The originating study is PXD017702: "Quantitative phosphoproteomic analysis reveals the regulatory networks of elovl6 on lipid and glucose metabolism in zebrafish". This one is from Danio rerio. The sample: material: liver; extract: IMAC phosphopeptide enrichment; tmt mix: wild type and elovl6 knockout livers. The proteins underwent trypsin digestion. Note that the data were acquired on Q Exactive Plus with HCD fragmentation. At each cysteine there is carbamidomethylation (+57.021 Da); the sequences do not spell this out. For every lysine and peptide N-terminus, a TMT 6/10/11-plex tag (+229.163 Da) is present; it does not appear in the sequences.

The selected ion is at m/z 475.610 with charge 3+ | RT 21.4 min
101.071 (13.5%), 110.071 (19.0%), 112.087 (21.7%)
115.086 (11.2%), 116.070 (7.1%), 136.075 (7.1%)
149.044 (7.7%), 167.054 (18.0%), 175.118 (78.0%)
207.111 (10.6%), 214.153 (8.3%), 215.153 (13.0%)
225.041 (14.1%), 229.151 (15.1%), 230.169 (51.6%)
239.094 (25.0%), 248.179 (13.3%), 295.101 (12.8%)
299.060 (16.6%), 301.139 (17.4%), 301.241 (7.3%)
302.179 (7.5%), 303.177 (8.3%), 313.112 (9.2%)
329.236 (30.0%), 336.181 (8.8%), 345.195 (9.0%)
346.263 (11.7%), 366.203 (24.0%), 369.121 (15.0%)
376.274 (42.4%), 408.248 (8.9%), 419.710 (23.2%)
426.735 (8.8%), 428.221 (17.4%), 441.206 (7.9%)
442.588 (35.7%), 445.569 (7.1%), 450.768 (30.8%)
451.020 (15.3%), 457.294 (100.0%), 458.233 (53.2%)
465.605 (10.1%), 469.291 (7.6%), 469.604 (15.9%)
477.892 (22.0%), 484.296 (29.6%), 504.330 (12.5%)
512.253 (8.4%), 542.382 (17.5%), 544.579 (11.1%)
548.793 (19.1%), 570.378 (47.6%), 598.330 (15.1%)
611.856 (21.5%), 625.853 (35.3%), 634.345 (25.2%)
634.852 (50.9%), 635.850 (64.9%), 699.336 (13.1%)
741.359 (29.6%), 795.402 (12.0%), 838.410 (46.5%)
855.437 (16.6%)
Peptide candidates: {"VQIPSGRPGER": "99%"}
Modified residues: only the fixed ones; Calculated mass: 1423.8099 Da; Backbone bonds with an ion: 6 of 10; Protein: Tight junction protein 1 isoform X1 (tjp1b, A0AC58IYV1); Protein positions: 203-213; Order not fixed by the main ion series: P4-S5, G6-R7, P8-E10
Peak assignments: 175.118 y1; 458.233 y4; 336.181 y6^2; 855.437 y8; 428.221 y8^2; 548.793 y10^2; 329.236 b1; 457.294 b2; 570.378 b3; 484.296 b7^2; 625.853 b10^2; 441.206 y4-17; 741.359 y7-17; 838.410 y8-17; 419.710 y8-17^2; 301.241 a1; 542.382 a3; 469.604 parent-18^3; 101.071 immonium Q; 112.087 immonium R-17; 230.169 cleaved tag